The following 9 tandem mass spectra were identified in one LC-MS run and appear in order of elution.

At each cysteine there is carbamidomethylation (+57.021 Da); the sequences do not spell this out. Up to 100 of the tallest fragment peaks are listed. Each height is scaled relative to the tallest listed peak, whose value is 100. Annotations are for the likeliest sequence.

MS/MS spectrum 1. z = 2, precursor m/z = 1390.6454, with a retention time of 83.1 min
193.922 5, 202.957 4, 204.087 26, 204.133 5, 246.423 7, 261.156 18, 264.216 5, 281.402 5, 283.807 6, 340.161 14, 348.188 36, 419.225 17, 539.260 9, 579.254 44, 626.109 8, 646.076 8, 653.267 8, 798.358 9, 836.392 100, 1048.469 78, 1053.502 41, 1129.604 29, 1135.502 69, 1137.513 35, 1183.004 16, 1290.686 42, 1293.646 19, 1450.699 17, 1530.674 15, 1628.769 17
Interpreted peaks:
204.133 → y2
261.156 → y3
348.188 → y4
419.225 → y5
579.254 → y6
836.392 → y9
1048.469 → y11
1135.502 → y12
340.161 → b3
798.358 → b7
1628.769 → b15-NH3
Top candidate: TTHYGHTGYLNTVTVSPDGSLCASGGK (prob. 90%)
Modifications: only the fixed ones; Chemical formula: C118H182N34O42S; Calculated mass: 2779.2872 Da; Share of listed intensity explained: 57%; Precursor neutral mass: 2779.276 Da

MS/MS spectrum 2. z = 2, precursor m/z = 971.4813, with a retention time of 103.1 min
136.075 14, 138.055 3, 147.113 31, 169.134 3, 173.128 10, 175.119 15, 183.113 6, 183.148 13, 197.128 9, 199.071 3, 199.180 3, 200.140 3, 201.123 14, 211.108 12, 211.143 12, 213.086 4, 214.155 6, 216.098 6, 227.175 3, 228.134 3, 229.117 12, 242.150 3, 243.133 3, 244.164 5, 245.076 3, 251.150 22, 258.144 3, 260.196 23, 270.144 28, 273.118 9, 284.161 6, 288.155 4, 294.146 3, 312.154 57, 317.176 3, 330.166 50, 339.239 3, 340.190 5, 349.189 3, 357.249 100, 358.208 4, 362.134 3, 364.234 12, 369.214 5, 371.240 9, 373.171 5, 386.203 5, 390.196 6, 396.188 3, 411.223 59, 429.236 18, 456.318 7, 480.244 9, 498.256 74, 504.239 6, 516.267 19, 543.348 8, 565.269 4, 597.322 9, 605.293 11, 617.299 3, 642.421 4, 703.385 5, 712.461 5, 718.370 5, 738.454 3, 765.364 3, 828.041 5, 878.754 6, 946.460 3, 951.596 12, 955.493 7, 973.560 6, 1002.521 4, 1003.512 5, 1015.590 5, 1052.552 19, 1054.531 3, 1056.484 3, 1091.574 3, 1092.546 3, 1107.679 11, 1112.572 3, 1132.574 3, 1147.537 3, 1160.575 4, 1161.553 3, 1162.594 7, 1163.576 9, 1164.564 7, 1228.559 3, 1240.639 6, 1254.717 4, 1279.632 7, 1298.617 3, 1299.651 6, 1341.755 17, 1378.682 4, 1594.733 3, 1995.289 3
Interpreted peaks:
147.113 → y1
390.196 → y3
504.239 → y4
605.293 → y5
718.370 → y6
1002.521 → y9
349.189 → b3
565.269 → b5
258.144 → y2-H2O
373.171 → y3-NH3
1092.546 → b10-H2O
136.075 → imm Y
Top candidate: GKYSEVFEGLNITNNEK (prob. 90%)
Modifications: none; Chemical formula: C85H132N22O30; Calculated mass: 1940.9480 Da; Share of listed intensity explained: 9%; Source protein: non-specific serine/threonine protein kinase (G4VR11); Precursor neutral mass: 1940.948 Da

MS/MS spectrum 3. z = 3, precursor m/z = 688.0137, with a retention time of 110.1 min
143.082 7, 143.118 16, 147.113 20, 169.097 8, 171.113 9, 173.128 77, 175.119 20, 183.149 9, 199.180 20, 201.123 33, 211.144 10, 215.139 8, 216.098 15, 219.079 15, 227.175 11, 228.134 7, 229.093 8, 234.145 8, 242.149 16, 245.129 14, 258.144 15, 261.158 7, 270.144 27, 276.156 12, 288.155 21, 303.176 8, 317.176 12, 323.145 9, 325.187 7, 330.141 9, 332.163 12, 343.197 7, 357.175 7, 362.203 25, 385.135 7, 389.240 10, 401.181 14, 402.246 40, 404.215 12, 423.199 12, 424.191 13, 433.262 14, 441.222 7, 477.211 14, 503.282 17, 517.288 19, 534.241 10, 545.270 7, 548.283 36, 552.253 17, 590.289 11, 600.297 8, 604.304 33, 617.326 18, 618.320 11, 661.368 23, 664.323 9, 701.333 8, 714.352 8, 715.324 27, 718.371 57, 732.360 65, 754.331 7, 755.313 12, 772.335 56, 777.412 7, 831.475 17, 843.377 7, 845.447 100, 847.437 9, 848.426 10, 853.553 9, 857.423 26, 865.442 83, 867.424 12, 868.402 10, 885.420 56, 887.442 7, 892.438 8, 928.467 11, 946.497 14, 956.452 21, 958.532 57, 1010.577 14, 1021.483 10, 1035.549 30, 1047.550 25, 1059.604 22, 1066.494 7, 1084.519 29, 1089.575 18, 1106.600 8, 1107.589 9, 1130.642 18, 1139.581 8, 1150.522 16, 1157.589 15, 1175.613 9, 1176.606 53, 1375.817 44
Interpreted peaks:
147.113 → y1
276.156 → y2
389.240 → y3
503.282 → y4
617.326 → y5
718.371 → y6
865.442 → y7
1035.549 → y9
323.145 → b3
424.191 → b4
552.253 → b5
715.324 → b6
772.335 → b7
885.420 → b8
956.452 → b9
1084.519 → b11
258.144 → y2-H2O
600.297 → y5-NH3
847.437 → y7-H2O
848.426 → y7-NH3
534.241 → b5-H2O
754.331 → b7-H2O
755.313 → b7-NH3
868.402 → b8-NH3
1066.494 → b11-H2O
664.323 → b13-NH3^2
714.352 → b14-H2O^2
857.423 → a8
928.467 → a9
242.149 → internal GLA
330.141 → internal TNN
357.175 → internal NLE
477.211 → internal FTNN
Top candidate: ANHTQYGLAAGIFTNNLEK (prob. 99%)
Modifications: none; Chemical formula: C91H140N26O29; Calculated mass: 2061.0280 Da; Share of listed intensity explained: 35%; Source protein: Putative aldehyde dehydrogenase (G4VN20); Precursor neutral mass: 2061.019 Da
Likely co-fragmented peptide: SLSMLLQSDVGAR/2 at m/z 688.86, with y1 175.119, b2 201.123, b3 288.155, y3 303.176, y4 402.246, y6 604.304, y7 732.360, y8 845.447, y9 958.532, y10 1089.575, y11 1176.606

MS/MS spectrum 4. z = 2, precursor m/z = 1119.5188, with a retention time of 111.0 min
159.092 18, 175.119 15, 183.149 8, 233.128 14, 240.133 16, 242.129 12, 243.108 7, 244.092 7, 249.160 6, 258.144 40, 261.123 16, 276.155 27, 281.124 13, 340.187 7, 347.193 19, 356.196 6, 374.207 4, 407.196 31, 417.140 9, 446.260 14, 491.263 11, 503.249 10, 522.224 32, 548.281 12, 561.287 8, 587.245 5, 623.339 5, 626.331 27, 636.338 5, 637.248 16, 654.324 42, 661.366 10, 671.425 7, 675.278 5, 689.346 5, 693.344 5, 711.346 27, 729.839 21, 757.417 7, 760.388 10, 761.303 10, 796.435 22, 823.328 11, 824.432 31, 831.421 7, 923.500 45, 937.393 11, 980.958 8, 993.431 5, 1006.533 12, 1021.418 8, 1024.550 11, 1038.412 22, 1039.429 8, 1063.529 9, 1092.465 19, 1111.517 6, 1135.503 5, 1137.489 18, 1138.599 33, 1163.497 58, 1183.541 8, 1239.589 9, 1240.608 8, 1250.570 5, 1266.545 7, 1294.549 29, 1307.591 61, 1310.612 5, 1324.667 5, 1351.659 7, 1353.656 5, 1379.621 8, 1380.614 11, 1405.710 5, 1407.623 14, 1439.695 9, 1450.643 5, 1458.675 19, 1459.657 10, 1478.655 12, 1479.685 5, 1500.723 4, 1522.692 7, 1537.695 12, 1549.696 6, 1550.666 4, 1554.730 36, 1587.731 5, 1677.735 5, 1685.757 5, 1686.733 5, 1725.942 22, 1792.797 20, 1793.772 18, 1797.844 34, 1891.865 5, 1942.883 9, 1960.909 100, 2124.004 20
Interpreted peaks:
276.155 → y2
347.193 → y3
446.260 → y4
561.287 → y5
689.346 → y6
760.388 → y7
831.421 → y8
587.245 → b5
761.303 → b7
1021.418 → b9
1092.465 → b10
1163.497 → b11
1294.549 → b12
1407.623 → b13
1478.655 → b14
1549.696 → b15
1677.735 → b16
1792.797 → b17
1891.865 → b18
258.144 → y2-H2O
993.431 → a9
1135.503 → a11
1266.545 → a12
1379.621 → a13
1380.614 → a13 iso1
Top candidate: ADRDESSPYAAMLAAQDVAEK (prob. 99%)
Modifications: none; Chemical formula: C93H148N26O36S; Calculated mass: 2237.0270 Da; Share of listed intensity explained: 24%; Source protein: Putative 40s ribosomal protein S14 (G4VHS0); Precursor neutral mass: 2237.023 Da

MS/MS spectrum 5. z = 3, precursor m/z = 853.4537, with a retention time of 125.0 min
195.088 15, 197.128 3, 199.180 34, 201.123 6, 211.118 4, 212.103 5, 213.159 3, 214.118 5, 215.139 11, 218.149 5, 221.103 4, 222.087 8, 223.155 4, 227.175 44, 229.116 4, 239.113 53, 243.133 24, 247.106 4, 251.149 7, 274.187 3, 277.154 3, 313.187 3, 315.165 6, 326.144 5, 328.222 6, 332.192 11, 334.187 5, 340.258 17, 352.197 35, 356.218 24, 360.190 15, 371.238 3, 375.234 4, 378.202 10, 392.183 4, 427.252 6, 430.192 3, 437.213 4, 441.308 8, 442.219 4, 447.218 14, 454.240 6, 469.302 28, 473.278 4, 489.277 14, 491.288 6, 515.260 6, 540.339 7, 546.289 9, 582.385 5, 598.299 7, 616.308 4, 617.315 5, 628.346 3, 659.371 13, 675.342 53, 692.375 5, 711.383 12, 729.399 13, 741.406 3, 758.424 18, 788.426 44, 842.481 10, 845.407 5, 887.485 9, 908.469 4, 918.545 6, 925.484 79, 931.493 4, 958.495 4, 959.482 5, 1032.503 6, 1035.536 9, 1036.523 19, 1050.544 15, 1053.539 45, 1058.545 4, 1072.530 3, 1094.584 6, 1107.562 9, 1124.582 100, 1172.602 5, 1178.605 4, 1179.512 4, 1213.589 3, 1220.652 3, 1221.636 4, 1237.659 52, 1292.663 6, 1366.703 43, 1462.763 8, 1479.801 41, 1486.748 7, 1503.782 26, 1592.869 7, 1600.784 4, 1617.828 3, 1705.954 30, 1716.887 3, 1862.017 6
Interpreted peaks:
218.149 → y2
332.192 → y3
447.218 → y4
546.289 → y5
659.371 → y6
887.485 → y8
1050.544 → y9
1503.782 → y13
1617.828 → y14
1716.887 → y15
239.113 → b2
352.197 → b3
515.260 → b4
616.308 → b5
729.399 → b6
842.481 → b7
201.123 → y2-NH3
315.165 → y3-NH3
430.192 → y4-NH3
741.406 → y7-NH3
1486.748 → y13-NH3
1600.784 → y14-NH3
1220.652 → y21-NH3^2
221.103 → b2-H2O
334.187 → b3-H2O
598.299 → b5-H2O
711.383 → b6-H2O
211.118 → a2
326.144 → internal NPN
328.222 → internal TLI
360.190 → internal LYT-H2O
378.202 → internal LYT
392.183 → internal YEV
427.252 → internal VLVD
454.240 → internal PNNK
491.288 → internal LYTL
Top candidate: THLYTLIVNPNNKYEVLVDNAK (prob. 99%)
Modifications: none; Chemical formula: C116H184N30O35; Calculated mass: 2557.3540 Da; Share of listed intensity explained: 27%; Precursor neutral mass: 2557.339 Da
Likely co-fragmented peptide: LILEIAQHLGENTVR/2 at m/z 853.49, with b2 227.175, y2 274.187, b3 340.258, y3 375.234, b4 469.302, y4 489.277, b5 582.385, y6 675.342, y7 788.426, b8 918.545, y8 925.484, y9 1053.539, y10 1124.582, y11 1237.659, y12 1366.703, y14 1592.869

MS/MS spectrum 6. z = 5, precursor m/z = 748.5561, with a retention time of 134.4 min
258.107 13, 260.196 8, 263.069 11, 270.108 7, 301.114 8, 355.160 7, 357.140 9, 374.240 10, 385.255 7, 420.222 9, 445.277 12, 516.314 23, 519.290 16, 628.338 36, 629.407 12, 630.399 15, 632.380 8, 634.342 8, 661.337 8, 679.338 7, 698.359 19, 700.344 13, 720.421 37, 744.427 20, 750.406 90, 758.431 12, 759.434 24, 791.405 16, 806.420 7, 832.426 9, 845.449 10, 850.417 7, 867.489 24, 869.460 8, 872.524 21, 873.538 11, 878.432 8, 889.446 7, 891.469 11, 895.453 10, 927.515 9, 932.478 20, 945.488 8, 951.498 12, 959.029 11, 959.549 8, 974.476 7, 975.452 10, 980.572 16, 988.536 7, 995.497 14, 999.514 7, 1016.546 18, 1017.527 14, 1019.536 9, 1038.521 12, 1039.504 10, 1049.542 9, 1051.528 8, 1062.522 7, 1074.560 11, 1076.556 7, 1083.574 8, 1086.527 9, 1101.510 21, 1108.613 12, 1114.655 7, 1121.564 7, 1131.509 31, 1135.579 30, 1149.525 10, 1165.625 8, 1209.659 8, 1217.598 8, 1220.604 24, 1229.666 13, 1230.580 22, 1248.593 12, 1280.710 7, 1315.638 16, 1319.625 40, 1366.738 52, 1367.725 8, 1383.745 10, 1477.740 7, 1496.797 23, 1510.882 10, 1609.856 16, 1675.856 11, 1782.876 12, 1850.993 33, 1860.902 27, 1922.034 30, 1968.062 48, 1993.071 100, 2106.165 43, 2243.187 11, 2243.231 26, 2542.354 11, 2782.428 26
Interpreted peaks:
260.196 → y2
374.240 → y3
445.277 → y4
516.314 → y5
629.407 → y6
744.427 → y7
872.524 → y8
1114.655 → y10
1229.666 → y11
1366.738 → y12
1609.856 → y14
1850.993 → y17
1922.034 → y18
1993.071 → y19
2106.165 → y20
2243.231 → y21
2542.354 → y24
301.114 → b3
988.536 → y19-NH3^2
2782.428 → y26-NH3
Top candidate: NADM[Oxidation]SEEM[Oxidation]QEDAIHIAAGAIDKHDLEKDIAANIK (prob. 99%)
Modifications: oxidation on M4 and oxidation on M8; Chemical formula: C155H252N44O59S2; Calculated mass: 3737.7513 Da; Share of listed intensity explained: 29%; Source protein: Dynein light chain (DLC, Q94758); Precursor neutral mass: 3737.744 Da

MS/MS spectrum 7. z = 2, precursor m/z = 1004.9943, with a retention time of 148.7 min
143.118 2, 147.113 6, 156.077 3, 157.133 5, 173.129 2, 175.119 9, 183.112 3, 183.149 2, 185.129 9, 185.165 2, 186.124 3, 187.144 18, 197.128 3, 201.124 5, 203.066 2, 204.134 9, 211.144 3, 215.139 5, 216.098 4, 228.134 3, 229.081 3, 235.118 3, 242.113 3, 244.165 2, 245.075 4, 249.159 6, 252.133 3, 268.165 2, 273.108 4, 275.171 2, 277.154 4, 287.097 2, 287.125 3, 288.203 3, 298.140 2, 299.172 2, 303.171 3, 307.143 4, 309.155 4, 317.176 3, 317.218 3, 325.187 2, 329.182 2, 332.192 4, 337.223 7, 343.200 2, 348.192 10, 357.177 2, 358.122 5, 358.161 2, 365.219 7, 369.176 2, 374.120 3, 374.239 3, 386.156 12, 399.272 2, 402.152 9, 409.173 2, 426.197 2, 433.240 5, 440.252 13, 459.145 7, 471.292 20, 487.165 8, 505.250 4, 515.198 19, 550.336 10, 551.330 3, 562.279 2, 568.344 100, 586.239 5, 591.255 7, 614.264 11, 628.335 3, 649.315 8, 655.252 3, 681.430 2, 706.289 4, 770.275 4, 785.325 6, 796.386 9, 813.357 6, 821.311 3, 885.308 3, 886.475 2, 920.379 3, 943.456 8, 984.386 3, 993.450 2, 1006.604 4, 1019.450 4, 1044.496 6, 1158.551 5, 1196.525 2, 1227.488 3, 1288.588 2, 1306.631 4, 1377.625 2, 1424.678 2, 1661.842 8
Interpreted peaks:
147.113 → y1
204.134 → y2
317.218 → y3
374.239 → y4
471.292 → y5
568.344 → y6
681.430 → y7
185.129 → b2
348.192 → b3
186.124 → y2-H2O
157.133 → a2
228.134 → internal GIG
252.133 → internal PPG
268.165 → internal PGI
325.187 → internal PGIG
365.219 → internal IPPG
Top candidate: ALYLSDNDFECIPPGIGK (prob. 90%)
Modifications: only the fixed ones; Chemical formula: C90H137N21O29S; Calculated mass: 2007.9612 Da; Share of listed intensity explained: 33%; Source protein: Ras suppressor protein 1 (A0A5K4FEG8); Precursor neutral mass: 2007.974 Da

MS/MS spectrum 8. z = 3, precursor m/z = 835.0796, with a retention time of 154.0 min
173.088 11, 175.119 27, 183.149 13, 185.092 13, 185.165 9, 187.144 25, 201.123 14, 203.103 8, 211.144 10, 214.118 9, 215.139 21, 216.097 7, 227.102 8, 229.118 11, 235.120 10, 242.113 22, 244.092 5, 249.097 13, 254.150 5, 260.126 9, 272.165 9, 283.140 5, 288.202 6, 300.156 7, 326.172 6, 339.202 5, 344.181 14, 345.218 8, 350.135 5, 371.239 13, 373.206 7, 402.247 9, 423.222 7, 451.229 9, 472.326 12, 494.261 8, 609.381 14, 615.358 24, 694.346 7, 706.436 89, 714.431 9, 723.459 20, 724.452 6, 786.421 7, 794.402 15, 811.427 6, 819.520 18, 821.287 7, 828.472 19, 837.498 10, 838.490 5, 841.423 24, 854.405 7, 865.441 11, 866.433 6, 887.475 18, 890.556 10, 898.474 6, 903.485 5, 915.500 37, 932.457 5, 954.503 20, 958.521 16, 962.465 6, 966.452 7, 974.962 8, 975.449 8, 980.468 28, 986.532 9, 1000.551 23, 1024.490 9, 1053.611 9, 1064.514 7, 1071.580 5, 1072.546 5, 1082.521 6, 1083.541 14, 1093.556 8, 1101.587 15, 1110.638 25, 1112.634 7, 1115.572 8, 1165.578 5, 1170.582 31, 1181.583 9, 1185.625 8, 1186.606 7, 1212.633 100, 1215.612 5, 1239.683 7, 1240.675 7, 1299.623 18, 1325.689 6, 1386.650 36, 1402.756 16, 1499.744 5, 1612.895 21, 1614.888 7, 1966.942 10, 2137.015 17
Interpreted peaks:
175.119 → y1
1000.551 → y10
1115.572 → y11
1212.633 → y12
1325.689 → y13
229.118 → b2
300.156 → b3
838.490 → y8-H2O
1093.556 → y21-H2O^2
201.123 → a2
272.165 → a3
Top candidate: VEAM[Oxidation]EALASYPLPDGSTLEIGPAR (prob. 90%)
Modifications: oxidation on M4; Chemical formula: C109H175N27O38S; Calculated mass: 2502.2312 Da; Share of listed intensity explained: 16%; Source protein: Actin, putative (G4LW08); Precursor neutral mass: 2502.217 Da

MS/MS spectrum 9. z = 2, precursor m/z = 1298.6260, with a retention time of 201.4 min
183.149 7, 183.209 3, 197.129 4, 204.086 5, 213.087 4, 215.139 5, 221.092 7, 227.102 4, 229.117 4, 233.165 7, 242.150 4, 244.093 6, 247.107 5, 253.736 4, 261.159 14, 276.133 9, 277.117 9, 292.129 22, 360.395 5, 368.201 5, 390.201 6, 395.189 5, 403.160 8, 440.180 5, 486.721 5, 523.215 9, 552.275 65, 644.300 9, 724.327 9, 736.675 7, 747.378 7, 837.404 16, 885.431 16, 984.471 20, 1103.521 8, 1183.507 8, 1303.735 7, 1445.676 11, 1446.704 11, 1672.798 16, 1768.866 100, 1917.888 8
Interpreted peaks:
552.275 → y4
724.327 → y6
837.404 → y7
984.471 → y8
1768.866 → y15
261.159 → b2
390.201 → b3
233.165 → a2
221.092 → internal YG
227.102 → internal PE
276.133 → internal GAF
277.117 → internal FE
292.129 → internal YGA
395.189 → internal PPEA
440.180 → internal FEY
Top candidate: LFEYGAFPPEANYLFLGDYVDR (prob. 90%)
Modifications: none; Chemical formula: C125H170N26O35; Calculated mass: 2595.2322 Da; Share of listed intensity explained: 61%; Source protein: Serine/threonine-protein phosphatase (Q3ZFF5); Precursor neutral mass: 2595.237 Da

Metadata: Source organism: Schistosoma mansoni. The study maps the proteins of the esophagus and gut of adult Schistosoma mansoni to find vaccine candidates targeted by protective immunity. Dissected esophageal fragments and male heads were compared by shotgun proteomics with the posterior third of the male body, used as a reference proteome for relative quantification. The sample: material: male posterior third (back end); time: adult, 45 days after mouse infection; sex: male. Cleavage enzyme: trypsin.